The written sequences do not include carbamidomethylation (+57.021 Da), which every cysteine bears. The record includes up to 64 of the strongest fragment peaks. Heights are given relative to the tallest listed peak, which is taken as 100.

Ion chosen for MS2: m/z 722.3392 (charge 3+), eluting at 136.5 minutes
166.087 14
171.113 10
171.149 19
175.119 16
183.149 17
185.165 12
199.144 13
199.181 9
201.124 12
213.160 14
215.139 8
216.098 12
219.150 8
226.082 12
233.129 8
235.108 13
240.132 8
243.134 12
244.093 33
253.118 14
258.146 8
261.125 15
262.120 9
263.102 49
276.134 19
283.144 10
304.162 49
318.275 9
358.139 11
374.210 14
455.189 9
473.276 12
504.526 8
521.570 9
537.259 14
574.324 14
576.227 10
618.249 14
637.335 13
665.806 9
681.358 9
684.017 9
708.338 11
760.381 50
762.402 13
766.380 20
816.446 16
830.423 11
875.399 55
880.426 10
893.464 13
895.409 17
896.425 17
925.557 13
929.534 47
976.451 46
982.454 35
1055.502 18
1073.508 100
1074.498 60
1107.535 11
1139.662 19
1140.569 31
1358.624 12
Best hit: NENPYIVFDPTDFQFYR
P(correct): 0.99
Molecular formula: C102H137N23O30
Error: +2.6 ppm
Share of listed intensity explained: 39%
Backbone bonds with an ion: 9 of 16
From protein: Lipoprotein (B9G79_17815, A0A1Z3NCU9)
Protein's organism: Bdellovibrio bacteriovorus
Observed mass: 2163.996 Da
Order not shown by the fragments: N1-E2, I6-D9, F13-Y16
Identified fragments: y1 175.12, a2 216.10, b2-H2O 226.08, b2 244.09, b3 358.14, internal PYI 374.21, b4 455.19, internal PYIV 473.28, y8++ 537.26, b5 618.25, y5 760.38, y6 875.40, y7 976.45, y8-H2O 1055.50, y8 1073.51, b9-H2O 1074.50
Apparently also in the isolation window: VVYFESVSNPILEIADLQK/3 at m/z 722.06, with b2 199.14, y5 574.32, y7 816.45, y8 929.53, y10 1139.66

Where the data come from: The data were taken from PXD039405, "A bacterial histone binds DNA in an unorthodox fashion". Conditions of this sample: organism: Bdellovibrio bacteriovorus; material: cells; extract: whole cell extract; method: Q Exactive, HCD, 120 min gradient. The digesting enzyme was trypsin. MS2 fragmentation method: HCD.